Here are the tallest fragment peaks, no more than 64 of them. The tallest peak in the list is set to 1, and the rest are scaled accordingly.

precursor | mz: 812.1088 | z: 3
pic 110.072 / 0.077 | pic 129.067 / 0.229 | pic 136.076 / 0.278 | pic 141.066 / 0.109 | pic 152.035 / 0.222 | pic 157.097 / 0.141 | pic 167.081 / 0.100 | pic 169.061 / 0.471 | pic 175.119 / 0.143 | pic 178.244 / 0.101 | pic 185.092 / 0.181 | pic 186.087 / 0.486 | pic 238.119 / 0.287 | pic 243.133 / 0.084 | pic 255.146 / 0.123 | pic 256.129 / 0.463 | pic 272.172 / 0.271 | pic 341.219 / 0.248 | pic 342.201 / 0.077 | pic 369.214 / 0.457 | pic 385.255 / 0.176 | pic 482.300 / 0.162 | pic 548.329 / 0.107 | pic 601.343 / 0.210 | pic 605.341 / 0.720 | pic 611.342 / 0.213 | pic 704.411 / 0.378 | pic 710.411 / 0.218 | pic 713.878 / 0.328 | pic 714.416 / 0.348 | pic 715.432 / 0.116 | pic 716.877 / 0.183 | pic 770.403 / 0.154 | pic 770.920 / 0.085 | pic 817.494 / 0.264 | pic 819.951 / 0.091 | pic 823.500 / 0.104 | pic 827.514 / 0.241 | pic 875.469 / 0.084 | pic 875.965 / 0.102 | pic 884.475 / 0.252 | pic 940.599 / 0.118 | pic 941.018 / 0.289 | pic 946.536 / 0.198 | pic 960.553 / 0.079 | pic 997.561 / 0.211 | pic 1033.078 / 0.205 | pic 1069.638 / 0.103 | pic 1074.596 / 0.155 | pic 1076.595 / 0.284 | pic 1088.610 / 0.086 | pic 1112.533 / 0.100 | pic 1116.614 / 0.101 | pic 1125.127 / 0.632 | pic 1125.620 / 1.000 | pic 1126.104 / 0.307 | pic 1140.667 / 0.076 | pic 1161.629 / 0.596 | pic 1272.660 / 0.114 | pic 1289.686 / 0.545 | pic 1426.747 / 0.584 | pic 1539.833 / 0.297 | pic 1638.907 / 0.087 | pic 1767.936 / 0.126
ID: GQPSALIEVLHQSQELVGYLPR
ID confidence: very high, 99%
Mods: none; Molecular formula: C109H176N30O33; Calculated mass: 2433.3016 Da; Share of listed intensity explained: 77%; Protein's organism: Moorella thermoacetica; Neutral mass: 2433.305 Da; Order taken from the database: G1-Q2, G18-Y19
Fragment ions: 175.12 = y1, 272.17 = y2, 385.26 = y3, 605.34 = y5, 704.41 = y6, 817.49 = y7, 946.54 = y8, 1074.60 = y9, 1161.63 = y10, 1289.69 = y11, 1426.75 = y12, 713.88 = y12^2, 1539.83 = y13, 1638.91 = y14, 819.95 = y14^2, 1767.94 = y15, 884.48 = y15^2, 941.02 = y16^2, 997.56 = y17^2, 1033.08 = y18^2, 1076.60 = y19^2, 1125.13 = y20^2, 186.09 = b2, 1272.66 = y11-NH3, 875.47 = y15-H2O^2, 875.97 = y15-NH3^2, 1116.61 = y20-NH3^2, 169.06 = b2-NH3, 255.15 = a3, 157.10 = int VG, 167.08 = int PS-H2O, 185.09 = int PS, 238.12 = int PSA-H2O, 243.13 = int IE, 256.13 = int PSA, 342.20 = int IEV, 369.21 = int PSAL, 482.30 = int PSALI, 611.34 = int PSALIE, 110.07 = imm(H), 136.08 = imm(Y), 1125.62 = y20^2 13C
Likely interfering peptide: EVYHGAITATSYAEILLNQAIR, charge 3, m/z 811.76; its peaks: 601.34 = y5, 827.51 = y7, 940.60 = y8, 1069.64 = y9

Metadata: Taxonomy: Moorella thermoacetica ATCC 39073. Sample details: strain: ATCC 39073. Cleavage enzyme: trypsin. Acquisition details: instrument Orbitrap Fusion Lumos, fragmentation HCD.